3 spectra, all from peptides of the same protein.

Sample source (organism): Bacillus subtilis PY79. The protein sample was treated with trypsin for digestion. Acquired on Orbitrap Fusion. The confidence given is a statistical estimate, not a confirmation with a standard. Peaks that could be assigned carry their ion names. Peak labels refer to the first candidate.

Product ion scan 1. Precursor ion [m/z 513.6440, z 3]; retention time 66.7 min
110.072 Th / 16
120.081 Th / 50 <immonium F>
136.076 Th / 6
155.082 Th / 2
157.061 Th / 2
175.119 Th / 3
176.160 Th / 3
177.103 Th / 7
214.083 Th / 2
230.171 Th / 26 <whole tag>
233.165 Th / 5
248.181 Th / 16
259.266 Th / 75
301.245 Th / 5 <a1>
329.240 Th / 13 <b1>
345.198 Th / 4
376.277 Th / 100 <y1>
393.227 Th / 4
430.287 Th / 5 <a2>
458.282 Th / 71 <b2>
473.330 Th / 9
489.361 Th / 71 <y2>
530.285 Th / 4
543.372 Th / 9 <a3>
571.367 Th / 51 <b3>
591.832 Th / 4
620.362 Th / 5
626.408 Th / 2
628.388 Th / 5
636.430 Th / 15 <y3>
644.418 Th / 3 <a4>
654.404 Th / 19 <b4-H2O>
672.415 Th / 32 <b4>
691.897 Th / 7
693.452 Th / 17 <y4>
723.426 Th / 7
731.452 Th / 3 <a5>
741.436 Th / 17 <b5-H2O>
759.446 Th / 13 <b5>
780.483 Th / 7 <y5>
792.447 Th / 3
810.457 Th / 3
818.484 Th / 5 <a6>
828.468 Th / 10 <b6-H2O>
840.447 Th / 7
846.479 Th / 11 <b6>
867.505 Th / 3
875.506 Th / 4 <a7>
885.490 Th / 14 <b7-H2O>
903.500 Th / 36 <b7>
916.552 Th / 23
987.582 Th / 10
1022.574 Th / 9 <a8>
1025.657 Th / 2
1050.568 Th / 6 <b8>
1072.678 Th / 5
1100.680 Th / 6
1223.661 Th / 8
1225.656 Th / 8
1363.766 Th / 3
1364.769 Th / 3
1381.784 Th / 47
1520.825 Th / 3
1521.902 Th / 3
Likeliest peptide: (tmt)-VEITSSGFIK(tmt) (confidence 0.99)

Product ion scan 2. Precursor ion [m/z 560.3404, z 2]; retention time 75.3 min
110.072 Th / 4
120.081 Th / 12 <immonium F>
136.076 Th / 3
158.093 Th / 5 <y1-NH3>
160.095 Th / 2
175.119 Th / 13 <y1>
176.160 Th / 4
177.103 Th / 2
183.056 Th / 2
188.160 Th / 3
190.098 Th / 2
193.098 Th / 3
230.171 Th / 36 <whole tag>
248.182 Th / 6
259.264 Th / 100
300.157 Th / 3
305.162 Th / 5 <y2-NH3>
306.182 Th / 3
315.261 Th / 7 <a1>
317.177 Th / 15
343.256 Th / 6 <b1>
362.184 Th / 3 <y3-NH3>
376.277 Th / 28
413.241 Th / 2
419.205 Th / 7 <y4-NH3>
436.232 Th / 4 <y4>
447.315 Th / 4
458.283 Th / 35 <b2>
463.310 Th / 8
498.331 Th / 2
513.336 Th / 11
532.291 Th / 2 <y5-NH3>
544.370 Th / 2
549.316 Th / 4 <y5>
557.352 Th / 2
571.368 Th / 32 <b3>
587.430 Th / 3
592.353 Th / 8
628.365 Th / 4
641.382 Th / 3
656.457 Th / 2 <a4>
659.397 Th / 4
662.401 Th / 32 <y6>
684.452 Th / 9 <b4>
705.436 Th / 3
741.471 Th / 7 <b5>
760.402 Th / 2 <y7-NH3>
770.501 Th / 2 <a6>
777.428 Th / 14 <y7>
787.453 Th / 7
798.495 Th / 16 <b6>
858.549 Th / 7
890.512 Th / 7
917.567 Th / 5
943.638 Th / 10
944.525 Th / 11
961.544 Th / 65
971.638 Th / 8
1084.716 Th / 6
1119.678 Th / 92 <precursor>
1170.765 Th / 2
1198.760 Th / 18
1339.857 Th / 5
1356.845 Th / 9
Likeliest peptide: (tmt)-IDLIGGFR (confidence 0.99)

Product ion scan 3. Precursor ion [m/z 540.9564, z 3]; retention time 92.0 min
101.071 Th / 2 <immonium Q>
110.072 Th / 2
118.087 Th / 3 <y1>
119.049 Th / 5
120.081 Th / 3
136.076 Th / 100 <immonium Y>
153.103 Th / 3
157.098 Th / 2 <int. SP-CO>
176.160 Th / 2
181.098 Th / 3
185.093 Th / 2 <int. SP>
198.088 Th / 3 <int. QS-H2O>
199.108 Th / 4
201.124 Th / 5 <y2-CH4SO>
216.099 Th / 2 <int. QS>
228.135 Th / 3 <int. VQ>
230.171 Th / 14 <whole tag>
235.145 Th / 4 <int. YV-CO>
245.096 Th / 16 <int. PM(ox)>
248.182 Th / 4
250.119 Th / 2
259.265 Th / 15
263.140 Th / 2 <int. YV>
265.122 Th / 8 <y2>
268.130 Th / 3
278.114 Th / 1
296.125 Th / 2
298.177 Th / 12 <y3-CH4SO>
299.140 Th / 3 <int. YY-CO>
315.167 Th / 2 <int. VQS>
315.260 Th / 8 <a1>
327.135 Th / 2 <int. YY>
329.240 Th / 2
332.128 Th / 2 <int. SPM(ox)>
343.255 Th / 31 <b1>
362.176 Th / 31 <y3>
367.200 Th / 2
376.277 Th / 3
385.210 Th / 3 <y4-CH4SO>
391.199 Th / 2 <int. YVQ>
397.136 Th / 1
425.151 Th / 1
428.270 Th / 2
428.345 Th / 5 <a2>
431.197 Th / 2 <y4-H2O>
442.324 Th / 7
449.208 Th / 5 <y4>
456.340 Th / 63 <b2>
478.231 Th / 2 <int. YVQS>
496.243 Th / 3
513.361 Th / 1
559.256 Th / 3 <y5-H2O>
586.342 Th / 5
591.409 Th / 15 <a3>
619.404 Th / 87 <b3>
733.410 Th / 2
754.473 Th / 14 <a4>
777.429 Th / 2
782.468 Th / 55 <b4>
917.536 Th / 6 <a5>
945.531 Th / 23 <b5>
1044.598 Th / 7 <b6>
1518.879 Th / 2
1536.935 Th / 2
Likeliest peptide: (tmt)-LLYYYVQSPM(ox)V (confidence 0.99)

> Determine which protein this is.
Putative aminopeptidase YhfE (yhfE, O07603).

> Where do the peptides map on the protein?
IDLIGGFR (87-94), VEITSSGFIK (171-180), LLYYYVQSPMV (336-346).

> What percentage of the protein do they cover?
29 of the 346 residues, or 8%.